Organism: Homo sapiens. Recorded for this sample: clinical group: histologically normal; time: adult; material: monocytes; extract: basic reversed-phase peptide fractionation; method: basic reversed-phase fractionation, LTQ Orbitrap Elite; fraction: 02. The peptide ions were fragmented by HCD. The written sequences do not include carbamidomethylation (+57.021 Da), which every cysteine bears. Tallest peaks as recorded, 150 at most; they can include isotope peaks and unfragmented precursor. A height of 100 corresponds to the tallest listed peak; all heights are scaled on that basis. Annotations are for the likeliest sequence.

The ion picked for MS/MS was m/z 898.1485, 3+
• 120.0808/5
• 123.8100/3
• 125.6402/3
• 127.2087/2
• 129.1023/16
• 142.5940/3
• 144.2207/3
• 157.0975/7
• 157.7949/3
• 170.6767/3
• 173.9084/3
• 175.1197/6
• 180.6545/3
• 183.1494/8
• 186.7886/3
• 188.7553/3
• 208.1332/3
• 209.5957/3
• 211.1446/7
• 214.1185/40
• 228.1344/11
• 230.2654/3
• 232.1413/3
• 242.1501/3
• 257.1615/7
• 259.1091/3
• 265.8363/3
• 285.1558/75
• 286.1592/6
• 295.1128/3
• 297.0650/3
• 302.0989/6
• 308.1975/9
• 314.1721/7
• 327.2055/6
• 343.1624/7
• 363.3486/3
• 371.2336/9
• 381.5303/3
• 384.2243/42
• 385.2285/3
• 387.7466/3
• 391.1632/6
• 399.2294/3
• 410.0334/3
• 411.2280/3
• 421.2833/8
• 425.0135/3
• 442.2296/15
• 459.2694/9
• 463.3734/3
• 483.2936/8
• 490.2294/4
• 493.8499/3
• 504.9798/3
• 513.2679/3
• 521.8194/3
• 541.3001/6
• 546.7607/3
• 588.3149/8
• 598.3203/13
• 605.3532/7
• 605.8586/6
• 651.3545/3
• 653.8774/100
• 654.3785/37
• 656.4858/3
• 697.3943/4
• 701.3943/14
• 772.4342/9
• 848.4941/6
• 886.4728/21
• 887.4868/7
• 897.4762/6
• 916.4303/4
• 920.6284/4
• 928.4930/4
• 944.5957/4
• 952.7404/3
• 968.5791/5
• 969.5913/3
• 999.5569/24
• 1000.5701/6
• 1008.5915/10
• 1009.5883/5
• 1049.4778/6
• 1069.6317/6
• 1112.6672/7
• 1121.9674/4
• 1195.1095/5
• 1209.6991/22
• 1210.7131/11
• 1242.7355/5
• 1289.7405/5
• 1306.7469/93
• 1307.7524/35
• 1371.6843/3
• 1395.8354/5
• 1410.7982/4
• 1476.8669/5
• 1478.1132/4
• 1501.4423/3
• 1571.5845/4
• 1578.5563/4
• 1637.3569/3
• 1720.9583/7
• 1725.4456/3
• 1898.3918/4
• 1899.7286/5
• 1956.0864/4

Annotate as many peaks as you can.
120.08 is imm(F) | 129.10 is a1 | 157.10 is b1 | 175.12 is y1 | 183.15 is LP-CO internal | 211.14 is LP internal | 214.12 is b2 | 228.13 is VQ internal | 232.14 is y2 | 257.16 is a3 | 285.16 is b3 | 286.16 is b3+i | 302.10 is DEG internal | 308.20 is LPP internal | 314.17 is VVD internal | 327.21 is GAVV internal | 343.16 is DVQ internal | 384.22 is b4 | 385.23 is b4+i | 391.16 is QFD internal | 421.28 is LPPI internal | 442.23 is VDVQ internal | 459.27 is y4 | 483.29 is b5 | 490.23 is DVQF internal | 588.31 is y5 | 598.32 is b6 | 605.35 is y11²⁺ | 605.86 is y11²⁺+i | 653.88 is y12²⁺ | 654.38 is y12²⁺+i | 697.39 is b7 | 701.39 is y6 | 772.43 is y7 | 886.47 is y8 | 999.56 is y9 | 1209.70 is y11 | 1210.71 is y11+i | 1289.74 is y12-NH3 | 1306.75 is y12 | 1307.75 is y12+i | 1476.87 is y14

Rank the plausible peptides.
{"(+43.01)-IGAVVDVQFDEGLPPILNALEVQGR": "very strong, 99%"}

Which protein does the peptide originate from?
ATP synthase F(1) complex subunit beta, mitochondrial (ATP5F1B, P06576), residues 67 to 91.

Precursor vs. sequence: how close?
The calculated m/z is 898.1483, so the error is +0.2 ppm.

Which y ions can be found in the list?
y1, y2, y4, y5, y6, y7, y8, y9, y11, y12 and y14.